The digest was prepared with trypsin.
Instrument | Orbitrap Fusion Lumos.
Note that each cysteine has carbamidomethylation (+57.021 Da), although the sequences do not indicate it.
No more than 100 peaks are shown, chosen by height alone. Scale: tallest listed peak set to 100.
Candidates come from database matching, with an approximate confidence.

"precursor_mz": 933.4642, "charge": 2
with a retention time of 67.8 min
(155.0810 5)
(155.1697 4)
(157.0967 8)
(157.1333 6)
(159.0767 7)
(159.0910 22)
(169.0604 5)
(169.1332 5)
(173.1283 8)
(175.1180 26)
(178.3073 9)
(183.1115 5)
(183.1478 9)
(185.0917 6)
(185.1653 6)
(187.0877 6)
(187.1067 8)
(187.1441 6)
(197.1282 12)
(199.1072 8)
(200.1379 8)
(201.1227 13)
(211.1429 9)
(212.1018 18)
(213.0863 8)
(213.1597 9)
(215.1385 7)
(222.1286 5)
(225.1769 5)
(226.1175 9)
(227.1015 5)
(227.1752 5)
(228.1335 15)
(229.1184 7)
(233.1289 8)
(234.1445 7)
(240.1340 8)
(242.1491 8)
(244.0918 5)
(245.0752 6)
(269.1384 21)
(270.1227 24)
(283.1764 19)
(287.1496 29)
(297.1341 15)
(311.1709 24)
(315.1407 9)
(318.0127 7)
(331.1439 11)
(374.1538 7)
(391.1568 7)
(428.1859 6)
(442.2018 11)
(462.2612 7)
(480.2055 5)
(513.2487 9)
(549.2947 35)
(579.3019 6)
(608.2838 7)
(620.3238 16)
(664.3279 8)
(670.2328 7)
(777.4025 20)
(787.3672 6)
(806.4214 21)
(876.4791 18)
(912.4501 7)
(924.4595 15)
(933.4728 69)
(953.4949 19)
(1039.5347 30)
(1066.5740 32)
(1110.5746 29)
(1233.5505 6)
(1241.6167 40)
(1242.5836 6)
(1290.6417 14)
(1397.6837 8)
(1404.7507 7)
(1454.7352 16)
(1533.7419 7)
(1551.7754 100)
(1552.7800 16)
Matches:
- QWPGGVMAYVIDSSLSR: firm
Elemental formula: C83H128N22O25S
Error: -0.2 ppm
Stretches of unproven order: Q1-W2, G5-V6, S14-S16
Ions assigned: 155.0810 is internal-PG; 157.0967 is internal-GV; 159.0910 is imm. W; 173.1283 is internal-SL-CO; 175.1180 is y1; 183.1115 is internal-SL-H2O; 185.1653 is internal-VI-CO; 201.1227 is internal-SL; 212.1018 is internal-PGG; 213.1597 is internal-VI; 229.1184 is internal-ID; 287.1496 is a2; 297.1341 is b2-H2O; 311.1709 is internal-PGGV; 315.1407 is b2; 462.2612 is y4; 513.2487 is internal-PGGVMA; 549.2947 is y5; 608.2838 is b6-NH3; 664.3279 is y6; 777.4025 is y7; 876.4791 is y8; 924.4595 is precursor-H2O²⁺; 1039.5347 is y9; 1110.5746 is y10; 1241.6167 is y11; 1397.6837 is y13; 1454.7352 is y14; 1533.7419 is y15-H2O; 1551.7754 is y15; 1552.7800 is y15 isotope